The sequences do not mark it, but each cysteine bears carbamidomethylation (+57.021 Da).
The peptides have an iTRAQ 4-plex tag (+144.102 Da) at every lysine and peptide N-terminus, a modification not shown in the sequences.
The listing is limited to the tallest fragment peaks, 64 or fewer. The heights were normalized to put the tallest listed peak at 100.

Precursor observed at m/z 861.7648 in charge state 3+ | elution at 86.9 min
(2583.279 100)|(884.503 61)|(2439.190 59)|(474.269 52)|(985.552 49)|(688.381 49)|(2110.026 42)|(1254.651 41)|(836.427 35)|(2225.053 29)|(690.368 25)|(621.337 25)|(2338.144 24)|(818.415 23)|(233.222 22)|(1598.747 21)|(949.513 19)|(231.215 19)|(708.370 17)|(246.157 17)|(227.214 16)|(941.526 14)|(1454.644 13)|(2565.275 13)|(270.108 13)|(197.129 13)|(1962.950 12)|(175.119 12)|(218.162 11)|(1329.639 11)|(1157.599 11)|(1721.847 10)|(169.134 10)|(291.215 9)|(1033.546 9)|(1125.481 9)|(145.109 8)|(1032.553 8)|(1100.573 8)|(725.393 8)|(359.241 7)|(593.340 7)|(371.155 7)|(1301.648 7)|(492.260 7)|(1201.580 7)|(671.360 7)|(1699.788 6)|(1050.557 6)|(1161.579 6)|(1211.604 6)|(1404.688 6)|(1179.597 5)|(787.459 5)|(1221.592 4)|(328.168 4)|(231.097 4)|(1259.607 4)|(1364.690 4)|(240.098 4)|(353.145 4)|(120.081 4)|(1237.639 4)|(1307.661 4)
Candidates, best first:
* TIDFSQLTEQPGDTPVPVMSVR and a sodium ion in place of a proton (+21.982 Da), position not fixed by the fragments	90%
Protein match: tRNA uridine 5-carboxymethylaminomethyl modification enzyme MnmG (mnmG, Q5F5Y0)
Labelled peaks: 120.081 is immonium F | 145.109 is cleaved tag | 169.134 is int(PV-CO) | 175.119 is y1+ | 197.129 is int(PV) | 218.162 is a1+ | 246.157 is b1+ | 270.108 is int(PGD) | 328.168 is int(PVM) | 359.241 is b2+ | 371.155 is int(PGDT) | 474.269 is b3+ | 492.260 is y4+ | 593.340 is a4+ | 621.337 is b4+ | 671.360 is y6-NH3+ | 688.381 is y6+ | 708.370 is b5+ | 818.415 is b6-H2O+ | 836.427 is b6+ | 884.503 is y8+ | 949.513 is b7+ | 985.552 is y9+ | 1032.553 is b8-H2O+ | 1050.557 is b8+ | 1100.573 is y10+ | 1157.599 is y11+ | 1201.580 is b9+ | 1254.651 is y12+ | 1301.648 is a10+ | 1329.639 is b10+ | 1364.690 is y13-H2O+ | 1598.747 is b13+ | 1699.788 is b14+ | 1962.950 is y18+ | 2110.026 is y19+ | 2225.053 is y20+ | 2338.144 is y21+ | 2583.279 is p+

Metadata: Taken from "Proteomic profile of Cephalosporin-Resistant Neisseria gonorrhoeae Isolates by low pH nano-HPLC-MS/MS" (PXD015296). The sample is from Neisseria gonorrhoeae. Conditions of this sample: material: cells; medium: GC agar; time: 20 h growth; extract: whole-cell lysate, tryptic peptides; itraq channels: reference strain ATCC 49226 (114) and three cephalosporin-resistant clinical isolates (115, 116, 117). Digested with trypsin. The instrument was Q Exactive.